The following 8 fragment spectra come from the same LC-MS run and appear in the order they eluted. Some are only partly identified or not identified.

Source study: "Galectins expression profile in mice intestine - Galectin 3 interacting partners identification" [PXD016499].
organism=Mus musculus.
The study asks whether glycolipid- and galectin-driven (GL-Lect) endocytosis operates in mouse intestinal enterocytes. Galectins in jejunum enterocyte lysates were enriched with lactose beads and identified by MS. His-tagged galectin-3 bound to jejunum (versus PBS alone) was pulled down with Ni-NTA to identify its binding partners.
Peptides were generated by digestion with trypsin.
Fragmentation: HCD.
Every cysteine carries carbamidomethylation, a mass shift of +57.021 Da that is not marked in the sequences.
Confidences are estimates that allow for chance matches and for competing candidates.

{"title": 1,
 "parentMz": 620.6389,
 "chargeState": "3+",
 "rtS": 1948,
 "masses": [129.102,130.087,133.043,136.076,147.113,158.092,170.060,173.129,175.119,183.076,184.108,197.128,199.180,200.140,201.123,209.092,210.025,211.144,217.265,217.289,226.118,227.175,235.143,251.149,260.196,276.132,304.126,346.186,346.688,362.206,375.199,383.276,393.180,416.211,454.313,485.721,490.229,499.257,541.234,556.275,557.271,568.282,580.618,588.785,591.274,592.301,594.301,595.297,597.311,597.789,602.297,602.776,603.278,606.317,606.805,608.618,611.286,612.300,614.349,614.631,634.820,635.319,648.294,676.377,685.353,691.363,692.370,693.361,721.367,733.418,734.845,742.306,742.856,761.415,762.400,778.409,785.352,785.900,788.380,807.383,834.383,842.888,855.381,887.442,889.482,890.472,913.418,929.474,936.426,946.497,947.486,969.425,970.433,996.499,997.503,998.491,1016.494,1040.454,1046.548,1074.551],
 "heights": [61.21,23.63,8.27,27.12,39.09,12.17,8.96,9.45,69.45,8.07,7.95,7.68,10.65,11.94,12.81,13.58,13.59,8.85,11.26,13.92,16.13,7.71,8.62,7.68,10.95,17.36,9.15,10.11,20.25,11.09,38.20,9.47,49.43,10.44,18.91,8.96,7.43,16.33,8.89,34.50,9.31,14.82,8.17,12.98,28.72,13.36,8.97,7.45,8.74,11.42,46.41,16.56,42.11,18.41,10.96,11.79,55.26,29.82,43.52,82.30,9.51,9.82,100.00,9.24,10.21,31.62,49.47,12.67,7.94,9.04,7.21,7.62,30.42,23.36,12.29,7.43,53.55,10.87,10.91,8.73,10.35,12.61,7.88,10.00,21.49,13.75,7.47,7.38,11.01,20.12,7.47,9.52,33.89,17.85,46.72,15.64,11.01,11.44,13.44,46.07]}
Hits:
1. RLIACFQGQHGTDAER selected as M+1 | high, 99%
Peak assignments: imm(C(cam)) (133.04); y1-NH3 (158.09); y1 (175.12); int(LI-CO) (199.18); int(LI) (227.18); y3 (375.20); b3 (383.28); y7(2+) (393.18); b4 (454.31); y9(2+) (485.72); y4 (490.23); y10-NH3(2+) (541.23); y5 (591.27); b5-NH3 (597.31); b10-NH3(2+) (597.79); b10(2+) (606.32); b5 (614.35); precursor-NH3(3+) (614.63); b11(2+) (634.82); b11(2+) M+1 (635.32); y6 (648.29); b12(2+) (685.35); a6 (733.42); b13(2+) (742.86); b6 (761.42); y7 (785.35); b15-NH3(2+) (834.38); b15(2+) (842.89); b7 (889.48); y8 (913.42); b8-NH3 (929.47); b8 (946.50); y9 (970.43); b9 (1074.55)

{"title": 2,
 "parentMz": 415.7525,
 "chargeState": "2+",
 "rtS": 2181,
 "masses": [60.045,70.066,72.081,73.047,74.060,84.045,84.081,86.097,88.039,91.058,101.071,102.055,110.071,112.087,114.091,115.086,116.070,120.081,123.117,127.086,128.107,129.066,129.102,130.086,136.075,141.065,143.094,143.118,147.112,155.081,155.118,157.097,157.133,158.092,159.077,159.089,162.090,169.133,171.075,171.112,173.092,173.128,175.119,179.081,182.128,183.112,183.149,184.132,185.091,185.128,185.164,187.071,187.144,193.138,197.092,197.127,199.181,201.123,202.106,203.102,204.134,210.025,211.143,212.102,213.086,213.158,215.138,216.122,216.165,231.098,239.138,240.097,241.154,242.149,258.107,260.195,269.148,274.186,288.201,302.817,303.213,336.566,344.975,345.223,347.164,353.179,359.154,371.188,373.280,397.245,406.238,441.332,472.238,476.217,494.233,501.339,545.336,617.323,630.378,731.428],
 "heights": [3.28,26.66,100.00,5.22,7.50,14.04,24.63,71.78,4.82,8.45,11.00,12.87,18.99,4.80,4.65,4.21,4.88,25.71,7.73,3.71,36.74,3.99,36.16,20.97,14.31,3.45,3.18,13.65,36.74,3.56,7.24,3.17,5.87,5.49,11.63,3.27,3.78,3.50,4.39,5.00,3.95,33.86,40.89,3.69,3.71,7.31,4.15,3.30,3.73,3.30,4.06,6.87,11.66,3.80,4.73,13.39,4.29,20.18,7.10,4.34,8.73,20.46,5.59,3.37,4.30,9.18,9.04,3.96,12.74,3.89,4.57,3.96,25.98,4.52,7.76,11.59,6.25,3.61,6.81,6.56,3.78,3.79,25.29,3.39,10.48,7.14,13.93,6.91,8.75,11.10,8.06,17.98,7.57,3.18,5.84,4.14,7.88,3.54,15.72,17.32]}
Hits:
1. VTEQLLK | fairly high, 90%
Peak assignments: imm(V) (72.08); imm(T) (74.06); imm(E-H2O) (84.05); imm(K-NH3) (84.08); imm(L/I) (86.10); imm(Q) (101.07); imm(E) (102.06); y1-H2O (129.10); y1-NH3 (130.09); y1 (147.11); a2 (173.13); b2-H2O (183.11); b2 (201.12); y2 (260.20); int(EQL-H2O) (353.18); int(TEQ) (359.15); int(EQL) (371.19); y3 (373.28); int(TEQL) (472.24); y4 (501.34); y5 (630.38); y6 (731.43)

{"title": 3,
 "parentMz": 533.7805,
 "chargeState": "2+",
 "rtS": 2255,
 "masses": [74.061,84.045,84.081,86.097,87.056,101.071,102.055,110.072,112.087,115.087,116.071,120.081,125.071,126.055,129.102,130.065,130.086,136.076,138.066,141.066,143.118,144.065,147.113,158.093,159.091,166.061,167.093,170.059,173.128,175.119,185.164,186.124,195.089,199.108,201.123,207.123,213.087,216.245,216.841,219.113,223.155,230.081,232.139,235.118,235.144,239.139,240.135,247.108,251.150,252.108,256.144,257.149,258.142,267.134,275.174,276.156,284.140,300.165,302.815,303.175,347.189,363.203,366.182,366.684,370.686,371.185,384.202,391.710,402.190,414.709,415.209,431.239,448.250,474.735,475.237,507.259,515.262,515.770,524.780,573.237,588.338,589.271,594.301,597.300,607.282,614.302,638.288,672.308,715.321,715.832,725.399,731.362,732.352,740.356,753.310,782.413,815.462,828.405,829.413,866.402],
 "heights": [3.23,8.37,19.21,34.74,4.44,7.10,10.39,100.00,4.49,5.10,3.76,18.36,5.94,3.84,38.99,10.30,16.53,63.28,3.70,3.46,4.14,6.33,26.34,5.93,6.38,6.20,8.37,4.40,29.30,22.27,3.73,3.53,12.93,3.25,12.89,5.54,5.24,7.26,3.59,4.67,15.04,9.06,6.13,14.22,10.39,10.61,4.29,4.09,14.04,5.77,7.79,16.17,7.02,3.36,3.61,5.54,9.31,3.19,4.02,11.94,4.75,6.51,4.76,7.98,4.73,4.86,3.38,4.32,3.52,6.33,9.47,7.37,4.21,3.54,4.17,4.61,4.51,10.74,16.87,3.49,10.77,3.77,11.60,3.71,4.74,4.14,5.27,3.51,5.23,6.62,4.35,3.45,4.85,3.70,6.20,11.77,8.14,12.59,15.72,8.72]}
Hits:
1. (ac)-ELGHGALAEK | medium, 70%
Peak assignments: imm(E-H2O) (84.05); imm(K-NH3) (84.08); imm(L/I) (86.10); imm(E) (102.06); imm(H) (110.07); y1-H2O (129.10); y1-NH3 (130.09); a1 (144.07); y1 (147.11); int(GHG) (252.11); a2 (257.15); y2-H2O (258.14); b2-H2O (267.13); y2 (276.16); y3 (347.19); y7(2+) (363.20); y8(2+) (391.71); y9(2+) (448.25); precursor-H2O(2+) (524.78); y6 (588.34); b6-H2O (589.27); b6 (607.28); y7 (725.40); y8 (782.41)

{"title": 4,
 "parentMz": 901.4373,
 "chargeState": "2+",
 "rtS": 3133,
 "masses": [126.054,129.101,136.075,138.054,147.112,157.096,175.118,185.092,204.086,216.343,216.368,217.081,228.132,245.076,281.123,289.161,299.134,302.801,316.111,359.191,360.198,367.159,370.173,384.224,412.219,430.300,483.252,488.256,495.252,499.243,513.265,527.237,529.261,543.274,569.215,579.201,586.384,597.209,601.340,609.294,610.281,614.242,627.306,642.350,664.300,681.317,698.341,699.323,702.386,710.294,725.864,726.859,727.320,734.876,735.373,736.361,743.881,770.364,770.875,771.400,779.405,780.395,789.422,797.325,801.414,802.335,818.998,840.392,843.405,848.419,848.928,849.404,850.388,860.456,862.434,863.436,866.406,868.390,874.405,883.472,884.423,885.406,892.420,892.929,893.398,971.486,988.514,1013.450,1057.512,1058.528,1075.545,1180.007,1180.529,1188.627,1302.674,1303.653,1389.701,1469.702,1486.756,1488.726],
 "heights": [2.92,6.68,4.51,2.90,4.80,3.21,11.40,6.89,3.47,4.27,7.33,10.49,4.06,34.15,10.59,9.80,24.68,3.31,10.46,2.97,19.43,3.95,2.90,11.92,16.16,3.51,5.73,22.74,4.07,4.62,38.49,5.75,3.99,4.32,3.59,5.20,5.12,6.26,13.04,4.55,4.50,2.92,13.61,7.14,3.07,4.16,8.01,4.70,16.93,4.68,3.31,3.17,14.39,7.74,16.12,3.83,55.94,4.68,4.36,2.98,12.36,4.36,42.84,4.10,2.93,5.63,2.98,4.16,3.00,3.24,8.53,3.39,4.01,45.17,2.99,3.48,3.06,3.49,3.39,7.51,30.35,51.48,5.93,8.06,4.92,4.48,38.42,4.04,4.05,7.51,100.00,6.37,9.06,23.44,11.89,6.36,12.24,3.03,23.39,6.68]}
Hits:
1. DEAPSNLSQASTLQANR | high, 99%
Peak assignments: int(PS-CO) (157.10); y1 (175.12); int(PS) (185.09); a2 (217.08); int(NL) (228.13); b2 (245.08); int(PSN-H2O) (281.12); y2 (289.16); int(PSN) (299.13); b3 (316.11); y3 (360.20); int(APSN) (370.17); int(PSNL) (412.22); y4 (488.26); b6-NH3 (597.21); y5 (601.34); b6 (614.24); int(PSNLSQ) (627.31); y6 (702.39); b7-NH3 (710.29); b7 (727.32); y14-H2O(2+) (734.88); y14-NH3(2+) (735.37); y14(2+) (743.88); y15(2+) (779.41); y7 (789.42); b8-NH3 (797.33); y8 (860.46); precursor-NH3(2+) (892.93); y9-NH3 (971.49); y9 (988.51); b10 (1013.45); y10-NH3 (1058.53); y10 (1075.55); y11 (1188.63); y12 (1302.67); y13 (1389.70); y14 (1486.76)

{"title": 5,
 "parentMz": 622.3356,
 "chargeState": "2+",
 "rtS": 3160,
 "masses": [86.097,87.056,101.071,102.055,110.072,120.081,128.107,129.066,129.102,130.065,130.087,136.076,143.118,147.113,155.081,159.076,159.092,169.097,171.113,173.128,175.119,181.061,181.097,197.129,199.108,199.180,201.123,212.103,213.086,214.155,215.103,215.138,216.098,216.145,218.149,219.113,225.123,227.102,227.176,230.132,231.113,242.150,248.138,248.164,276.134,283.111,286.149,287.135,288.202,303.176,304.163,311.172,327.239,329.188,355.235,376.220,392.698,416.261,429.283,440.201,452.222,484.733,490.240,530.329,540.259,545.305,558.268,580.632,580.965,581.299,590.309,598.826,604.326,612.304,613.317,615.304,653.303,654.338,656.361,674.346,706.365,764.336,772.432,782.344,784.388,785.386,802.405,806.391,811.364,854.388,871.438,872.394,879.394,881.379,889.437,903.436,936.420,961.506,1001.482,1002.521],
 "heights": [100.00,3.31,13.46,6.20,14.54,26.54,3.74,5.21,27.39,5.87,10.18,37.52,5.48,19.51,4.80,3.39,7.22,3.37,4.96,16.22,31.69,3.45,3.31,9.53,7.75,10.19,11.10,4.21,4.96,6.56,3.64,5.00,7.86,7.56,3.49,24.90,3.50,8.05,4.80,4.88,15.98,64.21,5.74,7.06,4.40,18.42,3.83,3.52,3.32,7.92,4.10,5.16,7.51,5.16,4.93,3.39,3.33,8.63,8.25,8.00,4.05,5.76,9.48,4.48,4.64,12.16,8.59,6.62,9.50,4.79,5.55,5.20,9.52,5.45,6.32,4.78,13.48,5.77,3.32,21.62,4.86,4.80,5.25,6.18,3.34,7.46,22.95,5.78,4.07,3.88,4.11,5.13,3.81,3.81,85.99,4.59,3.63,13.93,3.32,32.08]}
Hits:
1. AGILSQEELQR | high, 99%
Peak assignments: imm(L/I) (86.10); a2 (101.07); imm(E) (102.06); b2 (129.07); int(GI-CO) (143.12); int(GI) (171.11); int(LS-CO) (173.13); y1 (175.12); int(IL-CO) (199.18); int(LS) (201.12); a3 (214.16); int(SQ) (216.10); int(IL) (227.18); b3 (242.15); y2-NH3 (286.15); y2 (303.18); a4 (327.24); b4 (355.24); y6-H2O(2+) (392.70); y3 (416.26); y4 (545.31); y5 (674.35); y6-H2O (784.39); y6-NH3 (785.39); y6 (802.41); y7 (889.44); y8 (1002.52)

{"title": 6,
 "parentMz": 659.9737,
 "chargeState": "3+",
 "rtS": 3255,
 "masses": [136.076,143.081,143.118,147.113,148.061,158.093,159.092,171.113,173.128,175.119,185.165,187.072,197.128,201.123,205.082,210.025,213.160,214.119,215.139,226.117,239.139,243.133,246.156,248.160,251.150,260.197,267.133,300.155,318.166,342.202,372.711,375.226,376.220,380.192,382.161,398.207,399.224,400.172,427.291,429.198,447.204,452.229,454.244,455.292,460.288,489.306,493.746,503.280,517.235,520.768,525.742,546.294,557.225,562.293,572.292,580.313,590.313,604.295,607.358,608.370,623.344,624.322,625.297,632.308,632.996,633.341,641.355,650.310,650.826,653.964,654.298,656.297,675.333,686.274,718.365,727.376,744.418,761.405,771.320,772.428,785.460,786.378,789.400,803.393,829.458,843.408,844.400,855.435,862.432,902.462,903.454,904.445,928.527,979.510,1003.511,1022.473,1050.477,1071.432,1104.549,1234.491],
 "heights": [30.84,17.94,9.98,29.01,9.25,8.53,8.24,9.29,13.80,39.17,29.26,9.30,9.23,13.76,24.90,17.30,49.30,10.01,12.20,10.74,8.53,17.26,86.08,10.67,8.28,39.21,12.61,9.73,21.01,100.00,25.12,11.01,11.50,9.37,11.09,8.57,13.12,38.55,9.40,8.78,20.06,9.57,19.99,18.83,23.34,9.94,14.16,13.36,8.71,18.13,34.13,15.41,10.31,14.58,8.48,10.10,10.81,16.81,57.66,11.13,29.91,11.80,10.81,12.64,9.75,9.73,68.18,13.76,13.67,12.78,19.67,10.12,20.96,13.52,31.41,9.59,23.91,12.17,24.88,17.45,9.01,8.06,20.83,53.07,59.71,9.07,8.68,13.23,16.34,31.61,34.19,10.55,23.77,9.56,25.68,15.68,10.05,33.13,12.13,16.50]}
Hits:
1. (ac)-RDNEVDGQDYHFVVSR | low, 60%
Peak assignments: imm(Y) (136.08); y1-NH3 (158.09); y1 (175.12); y6(2+) (372.71); y7(2+) (454.24); y4 (460.29); b4 (557.23); y10(2+) (604.30); y5 (607.36); precursor-H2O(3+) (653.96); precursor-NH3(3+) (654.30); b5 (656.30); b11(2+) (686.27); y6-NH3 (727.38); y6 (744.42); b6 (771.32); b9 (1071.43); b10 (1234.49)

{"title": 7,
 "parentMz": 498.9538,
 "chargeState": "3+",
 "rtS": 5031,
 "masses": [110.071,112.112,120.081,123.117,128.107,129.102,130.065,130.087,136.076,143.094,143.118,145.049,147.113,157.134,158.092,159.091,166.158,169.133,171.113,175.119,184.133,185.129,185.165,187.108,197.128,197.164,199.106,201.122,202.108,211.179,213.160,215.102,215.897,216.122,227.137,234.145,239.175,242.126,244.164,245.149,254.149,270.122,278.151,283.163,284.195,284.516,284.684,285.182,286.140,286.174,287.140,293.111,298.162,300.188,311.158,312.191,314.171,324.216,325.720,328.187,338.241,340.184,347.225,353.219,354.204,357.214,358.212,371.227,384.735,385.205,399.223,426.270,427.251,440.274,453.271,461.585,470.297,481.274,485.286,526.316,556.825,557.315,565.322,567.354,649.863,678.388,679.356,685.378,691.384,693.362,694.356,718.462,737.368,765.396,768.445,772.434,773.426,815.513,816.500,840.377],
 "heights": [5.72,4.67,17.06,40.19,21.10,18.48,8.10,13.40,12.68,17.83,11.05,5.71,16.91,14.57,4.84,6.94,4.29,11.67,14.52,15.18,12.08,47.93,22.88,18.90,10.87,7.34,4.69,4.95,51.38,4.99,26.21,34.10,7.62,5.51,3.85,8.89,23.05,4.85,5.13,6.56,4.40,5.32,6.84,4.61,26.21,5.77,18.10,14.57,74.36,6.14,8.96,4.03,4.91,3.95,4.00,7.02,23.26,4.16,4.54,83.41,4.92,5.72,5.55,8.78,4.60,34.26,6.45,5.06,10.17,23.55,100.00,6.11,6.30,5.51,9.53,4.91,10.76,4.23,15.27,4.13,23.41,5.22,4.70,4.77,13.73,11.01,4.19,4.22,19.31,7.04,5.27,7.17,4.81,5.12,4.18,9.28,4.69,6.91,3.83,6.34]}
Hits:
1. (+26)-LGWVRPDLGQLSK | very low, 30%
Peak assignments: a1 (112.11); y1-H2O (129.10); y1-NH3 (130.09); y1 (147.11); imm(W) (159.09); a2 (169.13); b2 (197.13); y2 (234.15); y3 (347.23); y10(2+) (556.83); y11(2+) (649.86); y12(2+) (678.39)

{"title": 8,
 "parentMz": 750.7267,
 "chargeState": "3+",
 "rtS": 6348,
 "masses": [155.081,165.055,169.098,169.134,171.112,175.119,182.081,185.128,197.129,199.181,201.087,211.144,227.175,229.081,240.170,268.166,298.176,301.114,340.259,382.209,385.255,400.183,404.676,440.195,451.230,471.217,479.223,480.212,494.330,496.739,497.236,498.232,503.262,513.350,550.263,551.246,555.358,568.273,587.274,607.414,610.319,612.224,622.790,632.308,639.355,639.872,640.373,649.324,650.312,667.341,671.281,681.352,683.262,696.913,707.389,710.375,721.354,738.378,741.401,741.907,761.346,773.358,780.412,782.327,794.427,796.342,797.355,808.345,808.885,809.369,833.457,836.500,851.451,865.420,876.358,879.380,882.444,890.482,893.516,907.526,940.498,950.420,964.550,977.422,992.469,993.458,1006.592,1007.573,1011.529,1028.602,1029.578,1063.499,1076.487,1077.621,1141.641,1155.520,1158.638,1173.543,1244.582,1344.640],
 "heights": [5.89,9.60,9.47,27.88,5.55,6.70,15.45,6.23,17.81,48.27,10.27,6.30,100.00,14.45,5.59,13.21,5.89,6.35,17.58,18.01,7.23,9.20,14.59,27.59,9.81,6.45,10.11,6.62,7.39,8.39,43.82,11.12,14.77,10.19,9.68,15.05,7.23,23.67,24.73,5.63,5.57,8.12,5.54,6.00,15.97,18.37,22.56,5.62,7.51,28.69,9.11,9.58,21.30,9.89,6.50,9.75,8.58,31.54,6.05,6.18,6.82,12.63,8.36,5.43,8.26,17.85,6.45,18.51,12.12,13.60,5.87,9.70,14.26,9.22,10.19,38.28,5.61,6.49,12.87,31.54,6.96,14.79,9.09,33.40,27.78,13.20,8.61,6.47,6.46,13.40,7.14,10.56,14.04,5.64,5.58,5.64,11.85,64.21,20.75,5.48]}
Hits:
1. ILIPGINDAVAPVTDEEHALY | high, 99%
Peak assignments: y1 (182.08); a2 (199.18); b2 (227.18); int(IPG) (268.17); int(PVT) (298.18); int(NDA) (301.11); b3 (340.26); int(PGIN) (382.21); int(GIND) (400.18); int(EHAL) (451.23); y8-H2O(2+) (480.21); b5 (494.33); int(PGIND) (497.24); y4 (503.26); int(PGINDA) (568.27); y10(2+) (587.27); b6 (607.41); y11(2+) (622.79); y5 (632.31); y6 (761.35); b9 (907.53); y8 (977.42); b10 (1006.59); y9 (1076.49); b11 (1077.62); y10-H2O (1155.52); y10 (1173.54); y11 (1244.58)